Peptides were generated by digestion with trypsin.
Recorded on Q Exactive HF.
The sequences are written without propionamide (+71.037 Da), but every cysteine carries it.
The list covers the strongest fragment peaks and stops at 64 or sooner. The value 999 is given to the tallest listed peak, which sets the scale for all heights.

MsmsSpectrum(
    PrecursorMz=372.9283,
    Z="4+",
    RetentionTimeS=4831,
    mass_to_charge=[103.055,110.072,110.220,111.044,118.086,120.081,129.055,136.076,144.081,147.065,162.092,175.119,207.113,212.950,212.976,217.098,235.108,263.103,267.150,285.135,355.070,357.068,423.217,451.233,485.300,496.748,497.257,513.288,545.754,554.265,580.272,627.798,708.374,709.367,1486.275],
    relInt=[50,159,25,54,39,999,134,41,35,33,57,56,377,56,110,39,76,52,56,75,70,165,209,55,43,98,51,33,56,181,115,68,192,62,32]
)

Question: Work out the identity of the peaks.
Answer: 175.12 is y1, 451.23 is y3, 580.27 is y4, 708.37 is y5, 423.22 is y6^2, 496.75 is y7^2, 554.27 is y8^2, 627.80 is y9^2, 235.11 is b2, 545.75 is y8-NH3^2, 217.10 is b2-H2O, 207.11 is a2, 263.10 is internal FD, 285.14 is internal FH, 110.07 is immonium H, 120.08 is immonium F

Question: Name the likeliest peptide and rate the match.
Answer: SFFDFHKEFER - 99%

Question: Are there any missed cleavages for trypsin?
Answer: 1, on the C-terminal side of K7.

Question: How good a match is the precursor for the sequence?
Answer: The m/z should be 372.9281 in theory, so the error is +0.5 ppm.

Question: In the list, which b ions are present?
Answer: b2.